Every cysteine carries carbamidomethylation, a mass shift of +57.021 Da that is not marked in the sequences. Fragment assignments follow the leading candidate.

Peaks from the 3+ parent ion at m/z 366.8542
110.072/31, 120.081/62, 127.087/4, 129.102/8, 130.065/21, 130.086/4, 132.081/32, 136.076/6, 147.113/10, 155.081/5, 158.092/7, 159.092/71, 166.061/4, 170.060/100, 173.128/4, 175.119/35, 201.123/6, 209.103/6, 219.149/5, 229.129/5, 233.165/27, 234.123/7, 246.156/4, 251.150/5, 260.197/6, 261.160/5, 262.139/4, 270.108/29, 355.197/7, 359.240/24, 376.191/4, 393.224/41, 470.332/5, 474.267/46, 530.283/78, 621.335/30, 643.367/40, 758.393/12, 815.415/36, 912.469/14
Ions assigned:
mz,ion
175.119,y1 +R
393.224,y3 +AF
530.283,y4 +H
643.367,y5 +I
758.393,y6 +D
815.415,y7 +G
912.469,y8 +P
158.092,y1-NH3
127.087,int PG-CO
155.081,int PG
209.103,int HA
251.150,int IH
270.108,int PGD
110.072,immonium H
120.081,immonium F
159.092,immonium W
Ranking: {"WPGDIHAFR": "very strong, 99%"}
PTMs: none
Chemical formula: C52H71N15O12
Precursor mass error: +0.1 ppm
Share of listed intensity explained: 56%
Backbone bonds with an ion: 7 of 8
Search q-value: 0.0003
Residues whose order the peaks leave open: A7-F8

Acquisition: Species in the dataset: Spodoptera frugiperda and Trichoplusia ni. Sample details: strain: Sf21; material: cells; extract: tryptic peptides, high pH reversed-phase prefractionated; method: MaxQuant Andromeda peak list, HCD FTMS. The peptides result from digestion with trypsin. Where isotope peaks gave a fragment's charge, it was converted to its singly charged m/z.